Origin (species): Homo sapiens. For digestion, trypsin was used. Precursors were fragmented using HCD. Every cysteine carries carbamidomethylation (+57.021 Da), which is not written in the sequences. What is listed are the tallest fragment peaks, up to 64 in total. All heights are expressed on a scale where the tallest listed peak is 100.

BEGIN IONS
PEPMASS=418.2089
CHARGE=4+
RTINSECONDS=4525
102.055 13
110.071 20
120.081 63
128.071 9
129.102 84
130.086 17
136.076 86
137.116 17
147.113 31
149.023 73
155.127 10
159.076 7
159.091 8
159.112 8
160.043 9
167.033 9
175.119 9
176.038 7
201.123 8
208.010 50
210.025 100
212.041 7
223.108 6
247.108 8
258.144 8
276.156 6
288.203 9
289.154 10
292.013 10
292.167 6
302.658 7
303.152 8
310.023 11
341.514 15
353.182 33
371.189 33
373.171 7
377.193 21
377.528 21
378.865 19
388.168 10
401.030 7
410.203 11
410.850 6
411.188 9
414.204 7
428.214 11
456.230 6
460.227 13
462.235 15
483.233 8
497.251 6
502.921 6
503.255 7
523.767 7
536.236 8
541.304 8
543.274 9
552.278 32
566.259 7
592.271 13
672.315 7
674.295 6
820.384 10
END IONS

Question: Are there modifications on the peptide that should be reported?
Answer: Reportable modification: yes; deamidation on N4.

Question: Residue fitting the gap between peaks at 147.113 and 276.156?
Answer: For a gap of 129.043, the match is glutamate (E), with residue mass 129.043.

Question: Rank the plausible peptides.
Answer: YKEN[Deamidated]SKVDDKWEK (0.99)

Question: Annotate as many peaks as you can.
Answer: {"136.076": "imm Y", "129.102": "y1-18", "353.182": "y5^2", "147.113": "y1", "378.865": "y9^3", "130.086": "y1-17", "462.235": "y3", "460.227": "y7^2", "102.055": "imm E", "820.384": "y6", "483.233": "b8^2", "258.144": "y2-18", "536.236": "b4", "159.091": "imm W", "373.171": "int. KEN[Deamidated]", "503.255": "y12^3 isotope", "292.167": "b2", "223.108": "y3-17^2", "276.156": "y2", "502.921": "y12^3"}

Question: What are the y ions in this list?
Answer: y1, y2, y3, y5, y6, y7, y9 and y12.

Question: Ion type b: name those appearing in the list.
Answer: b2, b4 and b8.

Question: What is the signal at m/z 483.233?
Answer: Peak m/z 483.233 -> b8^2: the first 8 residues (YKENSKVD), charge 2+.